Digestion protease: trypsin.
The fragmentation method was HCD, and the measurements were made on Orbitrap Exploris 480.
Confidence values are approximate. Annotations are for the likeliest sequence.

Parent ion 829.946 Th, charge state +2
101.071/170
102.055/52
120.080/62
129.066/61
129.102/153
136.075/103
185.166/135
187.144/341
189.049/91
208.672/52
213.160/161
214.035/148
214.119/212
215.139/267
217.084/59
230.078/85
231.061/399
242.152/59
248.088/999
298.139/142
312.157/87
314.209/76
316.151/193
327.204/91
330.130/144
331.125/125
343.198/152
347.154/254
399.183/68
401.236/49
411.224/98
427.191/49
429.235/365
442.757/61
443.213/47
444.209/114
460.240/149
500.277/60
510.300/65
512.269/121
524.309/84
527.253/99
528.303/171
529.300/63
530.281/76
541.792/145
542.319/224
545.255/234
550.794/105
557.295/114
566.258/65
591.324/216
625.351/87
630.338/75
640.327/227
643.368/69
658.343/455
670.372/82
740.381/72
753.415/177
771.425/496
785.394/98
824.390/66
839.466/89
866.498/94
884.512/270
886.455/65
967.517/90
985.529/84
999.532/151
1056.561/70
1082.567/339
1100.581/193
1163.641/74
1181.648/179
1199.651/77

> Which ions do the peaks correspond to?
ion	m/z
y2	248.088
y3	347.154
y4	460.240
b2	215.139
b3	343.198
b5	545.255
b6	658.343
b7	771.425
b8	884.512
b9	999.532
b10	1100.581
b11	1199.651
y2-H2O	230.078
y2-NH3	231.061
y3-NH3	330.130
y4-NH3	443.213
b5-H2O	527.253
b6-H2O	640.327
b7-H2O	753.415
b8-H2O	866.498
b10-H2O	1082.567
b11-H2O	1181.648
a2	187.144
internal VL-CO	185.166
internal VL	213.160
internal VN	214.119
internal DT	217.084
internal LQ	242.152
internal SDI-H2O	298.139
internal TVL	314.209
internal SDI	316.151
internal LVN	327.204
internal QSD	331.125
internal SDII	429.235
internal LQSD	444.209
immonium Q	101.071

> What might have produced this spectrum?
- TLQSDIIIDTVLVND [very strong, 99%]